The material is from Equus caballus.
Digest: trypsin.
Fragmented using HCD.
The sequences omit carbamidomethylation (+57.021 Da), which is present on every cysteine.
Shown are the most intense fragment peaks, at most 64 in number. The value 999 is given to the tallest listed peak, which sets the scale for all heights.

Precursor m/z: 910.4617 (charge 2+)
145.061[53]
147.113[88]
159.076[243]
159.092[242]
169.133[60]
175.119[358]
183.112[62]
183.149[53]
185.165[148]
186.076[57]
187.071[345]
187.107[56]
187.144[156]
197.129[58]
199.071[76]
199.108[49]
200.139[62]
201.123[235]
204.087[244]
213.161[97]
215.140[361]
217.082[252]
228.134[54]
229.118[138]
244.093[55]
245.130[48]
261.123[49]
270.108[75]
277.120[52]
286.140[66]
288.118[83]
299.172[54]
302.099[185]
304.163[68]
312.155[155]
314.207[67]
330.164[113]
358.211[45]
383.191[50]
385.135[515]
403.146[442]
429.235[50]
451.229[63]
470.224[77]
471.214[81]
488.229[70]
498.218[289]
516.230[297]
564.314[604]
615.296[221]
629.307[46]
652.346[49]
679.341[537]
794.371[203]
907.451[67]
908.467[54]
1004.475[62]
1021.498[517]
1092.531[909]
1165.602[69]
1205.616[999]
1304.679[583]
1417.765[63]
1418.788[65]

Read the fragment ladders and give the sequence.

A precursor at m/z 910.4617 with charge 2+ means a neutral mass of 1818.909 Da.

y ions: C-terminus first, starting mass water plus a proton (19.018):
y1 175.119: +156.101 = R
y2 304.163: +129.044 = E
y3 451.229: +147.066 = F
y4 564.314: +113.085 = L/I
y5 679.341: +115.027 = D
y6 794.371: +115.030 = D
y7 907.451: +113.080 = L/I
y8 1021.498: +114.047 = N
y9 1092.531: +71.033 = A
y10 1205.616: +113.085 = L/I
y11 1304.679: +99.063 = V
y12 1417.765: +113.086 = L/I
From the last y ion to the intact peptide (MH+): 402.15 = an unresolved gap

b series read N-terminus first; origin at a proton (1.007):
b ion 187.071: +186.064 = possibly W, or A + D, or E + G (order not shown)
b ion 302.099: +115.028 = D
b ion 403.146: +101.047 = T
b ion 516.230: +113.084 = L/I
b ion 615.296: +99.066 = V

From these steps alone: [gap 186.064]DTLVLANLDDLFER. L = Leu or Ile.

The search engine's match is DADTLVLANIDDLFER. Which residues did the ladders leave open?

186.064 = DA (calculated 186.064)
Calculated mass 1818.900 Da; observed 1818.909 Da.

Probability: 99%
Annotation: y10 at 1205.616, y9 at 1092.531, y4 at 564.314, y11 at 1304.679, y5 at 679.341, y8 at 1021.498, b4-H2O at 385.135, b4 at 403.146, internal TL at 215.140, y1 at 175.119, b2 at 187.071, b5 at 516.230, b5-H2O at 498.218, internal DT at 217.082, a2 at 159.076, internal ID-CO at 201.123, b6 at 615.296, y6 at 794.371, b3 at 302.099, internal TL-CO at 187.144, internal DTL-H2O at 312.155, internal LV-CO at 185.165, internal ID at 229.118, internal DTL at 330.164, internal LV at 213.161, internal ADT at 288.118, internal DT-H2O at 199.071, internal ADT-H2O at 270.108, y2 at 304.163, internal TLV at 314.207, y7 at 907.451, y3 at 451.229, y12 at 1417.765, y8-NH3 at 1004.475, internal NI-CO at 200.139, internal TL-H2O at 197.129, internal LAN at 299.172, internal NI at 228.134, internal FE at 277.120, internal DTLV at 429.235